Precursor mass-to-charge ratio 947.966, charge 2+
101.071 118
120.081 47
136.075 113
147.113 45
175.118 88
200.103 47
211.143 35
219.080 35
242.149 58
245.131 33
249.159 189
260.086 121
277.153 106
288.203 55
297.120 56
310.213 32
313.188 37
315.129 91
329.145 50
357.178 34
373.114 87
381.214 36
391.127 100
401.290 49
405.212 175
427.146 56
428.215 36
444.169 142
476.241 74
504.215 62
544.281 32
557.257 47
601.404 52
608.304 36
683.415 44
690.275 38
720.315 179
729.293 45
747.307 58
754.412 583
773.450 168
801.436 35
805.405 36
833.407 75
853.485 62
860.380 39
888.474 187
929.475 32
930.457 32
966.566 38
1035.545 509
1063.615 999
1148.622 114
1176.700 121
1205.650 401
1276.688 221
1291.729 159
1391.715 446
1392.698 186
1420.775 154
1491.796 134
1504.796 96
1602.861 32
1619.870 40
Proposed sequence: GDSMIDAGIFDGDTVIIR (confident)
Modified residues: none
Formula: C81H131N21O29S
Calculated monoisotopic mass: 1893.9142 Da
Matched intensity: 39%
Bonds covered: 13 of 17
Order not fixed by the main ion series: G1-S3, G12-D13, T14-V15
Assignments:
120.081  immonium F
175.118  y1
242.149  AGI internal
260.086  b3
288.203  y2
357.178  IDAG internal
373.114  b4-H2O
391.127  b4
401.290  y3
504.215  b5
601.404  y5
690.275  b7
773.450  y7
860.380  b9
888.474  y8
1035.545  y9
1148.622  y10
1205.650  y11
1276.688  y12
1391.715  y13
1504.796  y14
Probably co-isolated: YIQAEDIPLVPLYYAK [z=2] - y1 147.113, b2 277.153, y3 381.214, b3 405.212, b6 720.315, y6 754.412, b7 833.407, y7 853.485, b8 930.457, y8 966.566, y9 1063.615, y10 1176.700, y11 1291.729, y12 1420.775, y14 1619.870

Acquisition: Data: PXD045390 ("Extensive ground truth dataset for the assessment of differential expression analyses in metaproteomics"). The peptides come from proteins digested with trypsin. MS2 spectra: HCD, acquired on Orbitrap Exploris 480.